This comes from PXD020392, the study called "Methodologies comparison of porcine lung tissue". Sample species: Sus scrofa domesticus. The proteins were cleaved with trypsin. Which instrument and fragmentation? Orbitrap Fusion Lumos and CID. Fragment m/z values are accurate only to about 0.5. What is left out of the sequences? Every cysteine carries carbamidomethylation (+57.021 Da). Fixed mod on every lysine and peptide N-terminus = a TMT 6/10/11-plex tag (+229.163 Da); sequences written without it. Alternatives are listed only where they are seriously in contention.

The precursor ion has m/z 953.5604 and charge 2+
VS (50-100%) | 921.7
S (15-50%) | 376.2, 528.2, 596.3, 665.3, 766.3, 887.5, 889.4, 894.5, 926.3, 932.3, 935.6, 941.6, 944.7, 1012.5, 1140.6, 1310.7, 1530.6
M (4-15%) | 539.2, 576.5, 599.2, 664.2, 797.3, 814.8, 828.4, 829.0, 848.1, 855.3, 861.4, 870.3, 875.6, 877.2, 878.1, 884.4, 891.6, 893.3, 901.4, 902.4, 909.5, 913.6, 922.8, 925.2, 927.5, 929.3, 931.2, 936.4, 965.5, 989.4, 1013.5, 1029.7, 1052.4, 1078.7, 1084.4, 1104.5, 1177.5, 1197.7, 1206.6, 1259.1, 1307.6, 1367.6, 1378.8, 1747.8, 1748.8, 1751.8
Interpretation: GLQATQLAQGLGYK - 99%
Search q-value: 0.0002
Neutral mass: 1905.106 Da
Order not shown by the fragments: G1-Q3
Fragment annotation: 376.2 -> y1, 528.2 -> b3, 539.2 -> y2, 596.3 -> y3, 599.2 -> b4, 766.3 -> y5, 828.4 -> b6, 894.5 -> y6, 941.6 -> b7, 944.7 -> prec-H2O²⁺, 965.5 -> y7, 1012.5 -> b8, 1013.5 -> b8 13C, 1078.7 -> y8, 1140.6 -> b9, 1197.7 -> b10, 1206.6 -> y9, 1307.6 -> y10, 1310.7 -> b11, 1367.6 -> b12, 1378.8 -> y11, 1530.6 -> b13